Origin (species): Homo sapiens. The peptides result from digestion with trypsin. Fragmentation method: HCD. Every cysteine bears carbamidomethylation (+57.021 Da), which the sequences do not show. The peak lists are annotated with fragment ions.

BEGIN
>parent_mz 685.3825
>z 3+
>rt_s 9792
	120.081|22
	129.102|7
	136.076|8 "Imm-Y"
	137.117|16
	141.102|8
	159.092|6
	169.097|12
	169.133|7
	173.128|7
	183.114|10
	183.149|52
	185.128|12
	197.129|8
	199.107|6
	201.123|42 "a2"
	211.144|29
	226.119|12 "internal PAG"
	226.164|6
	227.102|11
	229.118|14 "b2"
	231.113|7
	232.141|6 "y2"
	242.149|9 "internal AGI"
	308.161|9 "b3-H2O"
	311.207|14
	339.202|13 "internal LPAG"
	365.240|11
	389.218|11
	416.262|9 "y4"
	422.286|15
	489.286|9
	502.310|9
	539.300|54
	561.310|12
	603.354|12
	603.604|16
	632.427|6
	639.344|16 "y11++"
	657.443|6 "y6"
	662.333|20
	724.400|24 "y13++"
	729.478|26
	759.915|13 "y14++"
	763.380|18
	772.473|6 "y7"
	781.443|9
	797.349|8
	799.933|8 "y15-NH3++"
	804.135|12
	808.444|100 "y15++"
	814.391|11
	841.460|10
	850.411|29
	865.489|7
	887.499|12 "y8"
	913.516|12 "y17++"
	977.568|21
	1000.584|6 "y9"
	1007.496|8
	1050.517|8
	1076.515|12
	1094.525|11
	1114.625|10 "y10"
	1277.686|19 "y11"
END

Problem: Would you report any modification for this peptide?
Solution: No modification to report.

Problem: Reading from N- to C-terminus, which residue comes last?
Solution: Arginine [R].

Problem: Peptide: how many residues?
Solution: It has 19 residues.

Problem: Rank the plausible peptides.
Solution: EVPLPAGIYNLDDLKALGR
Chance of being right: 0.99

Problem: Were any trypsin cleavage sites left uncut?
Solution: 1 altogether: after K15.